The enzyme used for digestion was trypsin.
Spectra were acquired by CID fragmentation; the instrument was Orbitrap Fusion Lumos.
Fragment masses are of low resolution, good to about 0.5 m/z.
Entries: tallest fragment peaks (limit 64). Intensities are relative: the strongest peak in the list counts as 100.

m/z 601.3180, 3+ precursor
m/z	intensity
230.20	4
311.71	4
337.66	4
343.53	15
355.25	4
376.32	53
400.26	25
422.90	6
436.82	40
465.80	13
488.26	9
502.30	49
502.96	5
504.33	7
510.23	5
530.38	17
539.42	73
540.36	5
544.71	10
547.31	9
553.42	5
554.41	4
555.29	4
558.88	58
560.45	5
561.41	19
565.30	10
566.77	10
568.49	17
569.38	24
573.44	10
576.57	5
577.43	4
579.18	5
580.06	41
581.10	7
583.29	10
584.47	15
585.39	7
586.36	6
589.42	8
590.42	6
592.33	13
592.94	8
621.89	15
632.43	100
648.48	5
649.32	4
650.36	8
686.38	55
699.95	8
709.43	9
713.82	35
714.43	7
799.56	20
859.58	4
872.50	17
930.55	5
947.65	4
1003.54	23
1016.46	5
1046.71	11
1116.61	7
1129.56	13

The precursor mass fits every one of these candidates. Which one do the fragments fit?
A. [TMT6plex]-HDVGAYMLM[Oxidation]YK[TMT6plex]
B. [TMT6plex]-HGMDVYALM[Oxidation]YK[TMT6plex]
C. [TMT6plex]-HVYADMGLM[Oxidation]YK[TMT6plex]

Option: A; peptide: [TMT6plex]-HDVGAYMLM[Oxidation]YK[TMT6plex]. b and y ions with a match: 21 for A, 14 for B and 13 for C.

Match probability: 99%
Annotated peaks: b(9)^2 (632.43), y(2) (539.42), b(8)^2 (558.88), y(3) (686.38), y(1) (376.32), b(7)^2 (502.30), b(6)^2 (436.82), b(10)^2 (713.82), y(4)^2 (400.26), b(7) (1003.54), y(4) (799.56), b(6) (872.50), y(5)^2 (465.80), y(7)^2 (583.29), y(6)^2 (547.31), b(5) (709.43), b(8) (1116.61), a(3) (553.42), y(5) (930.55), y(2)+i (540.36), b(5)^2 (355.25)